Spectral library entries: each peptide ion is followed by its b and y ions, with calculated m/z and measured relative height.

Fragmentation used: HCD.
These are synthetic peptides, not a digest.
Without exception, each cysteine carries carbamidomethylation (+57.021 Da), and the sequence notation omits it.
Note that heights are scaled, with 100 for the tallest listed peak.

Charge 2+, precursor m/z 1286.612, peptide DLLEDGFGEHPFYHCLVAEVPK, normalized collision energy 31
	1657.728/10 b14
	1596.799/5 y13
	1520.669/7 b13
	1459.740/20 y12
	1357.606/5 b12
	1165.033/15 b20^2+
	1116.015/70 y19^2+
	1115.499/58 b19^2+
	1113.485/44 b10
	1051.494/52 y18^2+
	1050.978/44 b18^2+
	1015.459/51 b17^2+
	993.980/18 y17^2+
	976.426/6 b9
	965.925/63 b16^2+
	909.383/44 b15^2+
	847.383/6 b8
	829.368/12 b14^2+
	798.903/5 y13^2+
	790.362/8 b7
	642.382/6 y6
	586.272/4 b5
	543.314/16 y5
	472.277/7 y4
	343.234/18 y3
	342.202/16 b3
	244.166/100 y2
	229.118/23 b2
	147.113/9 y1

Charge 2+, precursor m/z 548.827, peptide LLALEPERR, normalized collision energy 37
	983.563/4 y8
	922.536/7 b8
	870.479/29 y7
	799.442/14 y6
	766.435/2 b7
	686.358/15 y5
	557.315/58 y4
	492.285/49 y8^2+
	460.263/2 y3
	435.743/47 y7^2+
	411.297/5 b4
	400.225/18 y6^2+
	343.683/7 y5^2+
	331.220/38 y2
	298.213/75 b3
	279.161/54 y4^2+
	227.175/100 b2
	175.119/88 y1

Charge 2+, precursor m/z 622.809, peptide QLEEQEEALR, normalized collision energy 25
	1116.553/9 y9
	1070.500/4 b9
	1003.469/100 y8
	874.427/62 y7
	757.336/1 b6
	745.384/67 y6
	628.294/2 b5
	617.325/84 y5
	558.780/4 y9^2+
	502.238/9 y8^2+
	500.235/25 b4
	488.283/47 y4
	437.717/9 y7^2+
	373.196/6 y6^2+
	371.193/14 b3
	359.240/44 y3
	288.203/24 y2
	242.150/32 b2
	175.119/35 y1

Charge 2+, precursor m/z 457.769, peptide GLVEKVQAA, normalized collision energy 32
	825.483/3 b8
	754.446/12 b7
	744.425/73 y7
	645.357/100 y6
	626.387/15 b6
	527.319/6 b5
	516.314/50 y5
	399.224/7 b4
	388.219/10 y4
	372.716/17 y7^2+
	289.151/17 y3
	270.181/15 b3
	171.113/72 b2
	161.092/33 y2

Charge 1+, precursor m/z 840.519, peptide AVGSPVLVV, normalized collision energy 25
	723.440/100 b8
	670.413/8 y7
	624.372/62 b7
	613.392/4 y6
	526.360/35 y5
	511.287/24 b6
	412.219/3 b5
	315.166/3 b4
	171.113/2 b2

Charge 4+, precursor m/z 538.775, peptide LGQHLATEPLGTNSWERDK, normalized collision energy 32
	1302.644/2 y11
	1205.591/4 y10
	1092.507/21 y9
	1035.485/4 y8
	934.438/9 y7
	927.461/1 y16^2+
	858.931/4 y15^2+
	850.442/19 b8
	820.395/13 y6
	802.389/8 y14^2+
	766.871/3 y13^2+
	733.363/14 y5
	721.399/16 b7
	716.347/4 y12^2+
	680.336/6 y18^3+
	669.329/1 b18^3+
	651.826/100 y11^2+
	620.352/18 b6
	618.643/5 y16^3+
	603.299/40 y10^2+
	549.314/12 b5
	546.757/59 y9^2+
	535.262/2 y14^3+
	518.246/8 y8^2+
	474.251/4 b9^2+
	467.723/6 y7^2+
	436.230/14 b4
	434.886/38 y11^3+
	425.725/4 b8^2+
	418.241/8 y3
	410.701/3 y6^2+
	367.185/2 y5^2+
	361.203/2 b7^2+
	299.171/1 b3
	262.140/2 y2
	209.624/1 y3^2+
	171.113/4 b2
	147.113/7 y1